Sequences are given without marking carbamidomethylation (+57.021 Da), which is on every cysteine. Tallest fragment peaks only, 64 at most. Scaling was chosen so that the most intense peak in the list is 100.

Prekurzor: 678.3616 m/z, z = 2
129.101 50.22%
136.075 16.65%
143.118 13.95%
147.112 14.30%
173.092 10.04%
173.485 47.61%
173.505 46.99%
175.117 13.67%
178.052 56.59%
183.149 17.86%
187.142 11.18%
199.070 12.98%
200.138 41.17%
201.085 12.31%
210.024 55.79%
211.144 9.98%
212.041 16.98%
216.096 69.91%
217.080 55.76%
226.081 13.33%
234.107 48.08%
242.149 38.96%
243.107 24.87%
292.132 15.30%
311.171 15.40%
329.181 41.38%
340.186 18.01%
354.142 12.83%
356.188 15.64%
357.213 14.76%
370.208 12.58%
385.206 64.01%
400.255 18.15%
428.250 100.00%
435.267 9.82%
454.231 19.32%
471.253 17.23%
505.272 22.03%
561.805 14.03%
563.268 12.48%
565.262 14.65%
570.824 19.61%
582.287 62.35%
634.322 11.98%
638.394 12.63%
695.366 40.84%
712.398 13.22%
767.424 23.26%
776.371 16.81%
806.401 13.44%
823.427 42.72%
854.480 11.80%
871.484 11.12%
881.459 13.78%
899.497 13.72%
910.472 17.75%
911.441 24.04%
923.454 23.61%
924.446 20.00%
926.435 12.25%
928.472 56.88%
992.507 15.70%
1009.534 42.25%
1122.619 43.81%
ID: AKEVPLENQLQS [high, 99%]
Mods: none | Chemical formula: C58H98N16O21 | Calculated mass: 1354.7092 Da | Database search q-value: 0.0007 | Organism: Mus musculus | Precursor neutral mass: 1354.709 Da | Specificity: one end was not made by the enzyme
Identified fragments:
m/z 200.138: b2
m/z 216.096: y2-H2O
m/z 217.080: y2-NH3
m/z 234.107: y2
m/z 311.171: b3-H2O
m/z 329.181: b3
m/z 340.186: int PLE
m/z 357.213: int KEV
m/z 370.208: int QLQ
m/z 400.255: a4
m/z 428.250: b4
m/z 454.231: int PLEN
m/z 505.272: b9++
m/z 561.805: b10++
m/z 582.287: int PLENQ
m/z 634.322: y11-NH3++
m/z 638.394: b6
m/z 695.366: int PLENQL
m/z 767.424: b7
m/z 881.459: b8
m/z 910.472: y8-H2O
m/z 911.441: y8-NH3
m/z 928.472: y8
m/z 992.507: b9-NH3
m/z 1009.534: b9
m/z 1122.619: b10

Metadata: Organism: Mus musculus. The protease here was trypsin. MS/MS on Orbitrap Fusion Lumos, fragmentation by HCD.